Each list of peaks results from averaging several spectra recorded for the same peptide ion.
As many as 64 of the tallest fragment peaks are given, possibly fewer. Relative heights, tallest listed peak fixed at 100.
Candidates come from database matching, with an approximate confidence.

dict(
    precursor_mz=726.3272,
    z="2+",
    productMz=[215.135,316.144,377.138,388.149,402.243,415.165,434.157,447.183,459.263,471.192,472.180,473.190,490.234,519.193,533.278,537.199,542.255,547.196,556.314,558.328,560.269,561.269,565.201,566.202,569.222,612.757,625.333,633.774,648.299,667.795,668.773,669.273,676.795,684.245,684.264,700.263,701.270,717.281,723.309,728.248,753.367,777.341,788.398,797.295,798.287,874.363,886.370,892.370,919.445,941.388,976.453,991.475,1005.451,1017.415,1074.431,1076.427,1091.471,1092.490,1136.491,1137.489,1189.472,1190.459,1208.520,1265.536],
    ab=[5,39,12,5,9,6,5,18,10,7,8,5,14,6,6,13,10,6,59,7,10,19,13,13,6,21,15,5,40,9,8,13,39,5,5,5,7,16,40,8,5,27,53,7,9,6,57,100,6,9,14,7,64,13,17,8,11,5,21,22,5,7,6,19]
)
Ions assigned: b3 (316.14); b4 (447.18); y3 (490.23); b5-H2O (542.26); b5 (560.27); y4 (561.27); y5 (648.30); y6 (777.34); y7-H2O (874.36); y7 (892.37); y8 (1005.45); y9 (1136.49); y9 M+1 (1137.49); y10 (1265.54)
Candidate: SVEMLDESAWER (very strong)
Mods: none
Backbone bonds with an ion: 8 of 11
Order taken from the database: S1-V2, W10-R12

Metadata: Sample species: Zea mays. Precursors were fragmented using CID.